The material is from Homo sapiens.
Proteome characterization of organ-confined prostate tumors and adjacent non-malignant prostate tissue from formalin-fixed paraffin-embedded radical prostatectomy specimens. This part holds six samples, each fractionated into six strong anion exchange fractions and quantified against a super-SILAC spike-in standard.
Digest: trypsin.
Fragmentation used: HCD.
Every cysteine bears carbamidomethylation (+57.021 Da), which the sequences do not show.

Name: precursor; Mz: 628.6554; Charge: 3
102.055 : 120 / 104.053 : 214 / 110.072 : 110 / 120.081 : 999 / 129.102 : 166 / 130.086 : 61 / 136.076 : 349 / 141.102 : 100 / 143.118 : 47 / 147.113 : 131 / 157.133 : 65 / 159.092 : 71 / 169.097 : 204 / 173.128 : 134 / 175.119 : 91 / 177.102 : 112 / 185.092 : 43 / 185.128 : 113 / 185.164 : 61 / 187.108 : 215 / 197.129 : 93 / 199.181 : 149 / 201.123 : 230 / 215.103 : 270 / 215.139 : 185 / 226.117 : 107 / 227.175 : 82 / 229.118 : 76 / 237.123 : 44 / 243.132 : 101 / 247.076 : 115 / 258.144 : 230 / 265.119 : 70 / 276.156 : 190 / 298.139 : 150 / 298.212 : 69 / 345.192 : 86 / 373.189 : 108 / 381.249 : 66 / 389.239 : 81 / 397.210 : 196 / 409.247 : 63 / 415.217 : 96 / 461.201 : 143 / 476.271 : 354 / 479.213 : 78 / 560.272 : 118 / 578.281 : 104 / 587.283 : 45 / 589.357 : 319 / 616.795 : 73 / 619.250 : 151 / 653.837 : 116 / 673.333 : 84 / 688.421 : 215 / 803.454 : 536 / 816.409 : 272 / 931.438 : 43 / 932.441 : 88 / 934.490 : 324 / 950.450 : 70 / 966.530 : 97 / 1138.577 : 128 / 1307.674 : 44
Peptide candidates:
* VDVTYPAGFMDVISIEK	secure, 99%
Formula: C86H134N18O27S
Calculated monoisotopic mass: 1882.9387 Da
Mass error: +3.0 ppm
Matched intensity: 76%
Neutral mass: 1882.944 Da
Peak assignments: imm E = 102.055 | imm M = 104.053 | imm F = 120.081 | y1-H2O = 129.102 | y1-NH3 = 130.086 | imm Y = 136.076 | int. PA-CO = 141.102 | y1 = 147.113 | int. PA = 169.097 | int. VT-CO = 173.128 | a2 = 187.108 | int. VT = 201.123 | b2 = 215.103 | int. IE-CO = 215.139 | int. PAG = 226.117 | int. TY-CO = 237.123 | int. IE = 243.132 | int. MD = 247.076 | y2-H2O = 258.144 | int. TY = 265.119 | y2 = 276.156 | int. PAGF = 373.189 | y3 = 389.239 | b4-H2O = 397.210 | b4 = 415.217 | y4 = 476.271 | int. DVTY = 479.213 | b5-H2O = 560.272 | b5 = 578.281 | y5 = 589.357 | int. PAGFMD = 619.250 | y12++ = 653.837 | y6 = 688.421 | y7 = 803.454 | b9-H2O = 932.441 | y8 = 934.490 | b9 = 950.450 | y10 = 1138.577